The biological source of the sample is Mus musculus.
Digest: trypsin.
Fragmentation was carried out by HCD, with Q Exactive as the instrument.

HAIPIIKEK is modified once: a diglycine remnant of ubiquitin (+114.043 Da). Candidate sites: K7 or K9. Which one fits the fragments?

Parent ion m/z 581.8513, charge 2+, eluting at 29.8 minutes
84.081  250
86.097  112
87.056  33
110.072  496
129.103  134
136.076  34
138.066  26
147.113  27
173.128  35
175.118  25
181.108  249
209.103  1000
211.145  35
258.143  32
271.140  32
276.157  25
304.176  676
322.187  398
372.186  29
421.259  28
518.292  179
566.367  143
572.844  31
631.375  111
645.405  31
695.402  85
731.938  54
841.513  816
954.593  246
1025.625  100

Evidence: y1 at 147.113 and y2 at 276.157. Fits K7. Does not fit K9. K7 carries the modification: HAIPIIK(gg)EK.

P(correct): 99%
Fragment ions:
  147.113 y1
  276.157 y2
  518.292 y3
  631.375 y4
  841.513 y6
  421.259 y6^2+
  954.593 y7
  1025.625 y8
  209.103 b2
  322.187 b3
  645.405 b6
  129.103 y1-18
  258.143 y2-18
  304.176 b3-18
  181.108 a2
  572.844 prec-18^2+
  211.145 internal IP
  372.186 internal K(gg)E
  566.367 internal PIIK(gg)
  695.402 internal PIIK(gg)E
  84.081 K-17 immonium
  86.097 L/I immonium
  110.072 H immonium